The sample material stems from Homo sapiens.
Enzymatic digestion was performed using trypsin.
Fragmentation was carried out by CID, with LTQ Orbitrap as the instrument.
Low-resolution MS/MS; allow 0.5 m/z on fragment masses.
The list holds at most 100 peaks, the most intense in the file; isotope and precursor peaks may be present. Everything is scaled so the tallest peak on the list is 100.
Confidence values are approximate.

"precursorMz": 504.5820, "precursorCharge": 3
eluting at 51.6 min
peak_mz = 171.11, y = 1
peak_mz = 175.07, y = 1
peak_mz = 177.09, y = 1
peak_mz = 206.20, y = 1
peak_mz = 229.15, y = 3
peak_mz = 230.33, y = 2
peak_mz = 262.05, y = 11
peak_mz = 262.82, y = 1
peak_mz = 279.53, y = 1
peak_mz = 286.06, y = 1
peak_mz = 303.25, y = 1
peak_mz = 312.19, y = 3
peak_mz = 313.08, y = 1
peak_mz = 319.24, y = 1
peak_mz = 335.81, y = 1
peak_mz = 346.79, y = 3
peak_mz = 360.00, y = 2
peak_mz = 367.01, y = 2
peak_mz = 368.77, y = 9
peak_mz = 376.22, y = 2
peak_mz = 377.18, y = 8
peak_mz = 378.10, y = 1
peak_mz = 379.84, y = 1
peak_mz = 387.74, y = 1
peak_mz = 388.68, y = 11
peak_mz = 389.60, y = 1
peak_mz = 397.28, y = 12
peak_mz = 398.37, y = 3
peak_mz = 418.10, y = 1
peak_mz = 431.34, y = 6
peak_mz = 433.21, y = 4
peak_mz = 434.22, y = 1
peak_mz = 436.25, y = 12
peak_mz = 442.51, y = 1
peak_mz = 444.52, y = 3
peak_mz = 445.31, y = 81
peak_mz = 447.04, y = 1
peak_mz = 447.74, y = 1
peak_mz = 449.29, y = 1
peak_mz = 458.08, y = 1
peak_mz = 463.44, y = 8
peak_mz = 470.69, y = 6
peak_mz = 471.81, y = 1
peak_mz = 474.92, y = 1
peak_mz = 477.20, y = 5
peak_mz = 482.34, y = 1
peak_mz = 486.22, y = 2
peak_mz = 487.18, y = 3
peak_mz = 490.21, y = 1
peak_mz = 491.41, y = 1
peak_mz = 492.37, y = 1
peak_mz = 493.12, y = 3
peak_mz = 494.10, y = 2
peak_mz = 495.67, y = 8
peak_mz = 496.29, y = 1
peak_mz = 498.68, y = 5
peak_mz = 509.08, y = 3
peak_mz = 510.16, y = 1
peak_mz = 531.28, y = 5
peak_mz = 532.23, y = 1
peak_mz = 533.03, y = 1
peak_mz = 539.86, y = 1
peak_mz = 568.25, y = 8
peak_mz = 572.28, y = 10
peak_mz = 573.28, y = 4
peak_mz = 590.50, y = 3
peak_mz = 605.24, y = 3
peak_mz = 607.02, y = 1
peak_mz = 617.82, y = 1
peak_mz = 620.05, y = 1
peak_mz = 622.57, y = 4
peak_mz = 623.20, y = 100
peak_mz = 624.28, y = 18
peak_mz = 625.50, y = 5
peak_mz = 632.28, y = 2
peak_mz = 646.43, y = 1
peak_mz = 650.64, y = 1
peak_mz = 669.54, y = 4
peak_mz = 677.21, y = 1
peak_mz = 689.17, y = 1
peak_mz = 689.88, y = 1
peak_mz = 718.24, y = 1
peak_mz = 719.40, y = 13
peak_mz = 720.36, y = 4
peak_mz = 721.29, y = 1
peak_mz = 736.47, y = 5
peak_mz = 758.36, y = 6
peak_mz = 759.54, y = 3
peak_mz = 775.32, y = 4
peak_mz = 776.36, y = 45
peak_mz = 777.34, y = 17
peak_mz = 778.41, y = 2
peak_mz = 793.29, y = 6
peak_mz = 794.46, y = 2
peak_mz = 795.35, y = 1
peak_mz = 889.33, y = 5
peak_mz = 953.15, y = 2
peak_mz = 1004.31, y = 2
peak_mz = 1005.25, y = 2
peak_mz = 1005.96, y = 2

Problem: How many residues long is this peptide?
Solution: 11 amino acid residues.

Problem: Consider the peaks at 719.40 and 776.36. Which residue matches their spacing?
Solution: The match is glycine (G): gap 56.96, residue mass 57.02.

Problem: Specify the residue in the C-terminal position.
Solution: Arginine (R).

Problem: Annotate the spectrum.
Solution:
- 262.05: y2+
- 377.18: y3+
- 623.20: y5+
- 312.19: y5++
- 368.77: y6++
- 793.29: y7+
- 397.28: y7++
- 470.69: y8++
- 572.28: b3+
- 719.40: b4+
- 776.36: b5+
- 889.33: b6+
- 445.31: b6++
- 568.25: b8++
- 605.24: y5-H2O+
- 775.32: y7-H2O+
- 758.36: b5-H2O+
- 436.25: b6-H2O++
- 378.10: y3+ M+1
- 573.28: b3+ M+1
- 624.28: y5+ M+1
- 720.36: b4+ M+1
- 759.54: b5-H2O+ M+1
- 777.34: b5+ M+1
- 794.46: y7+ M+1

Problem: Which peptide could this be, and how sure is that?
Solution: [TMT6plex]-NLDFGIDMDSR
Certainty: secure

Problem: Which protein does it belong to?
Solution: ATP-binding cassette sub-family F member 1 (ABCF1, Q8NE71), residues 643 to 653.

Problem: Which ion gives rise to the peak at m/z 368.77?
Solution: Peak m/z 368.77 -> y6++: the last 6 residues (IDMDSR), charge 2+.

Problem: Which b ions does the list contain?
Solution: b3, b4, b5, b6 and b8.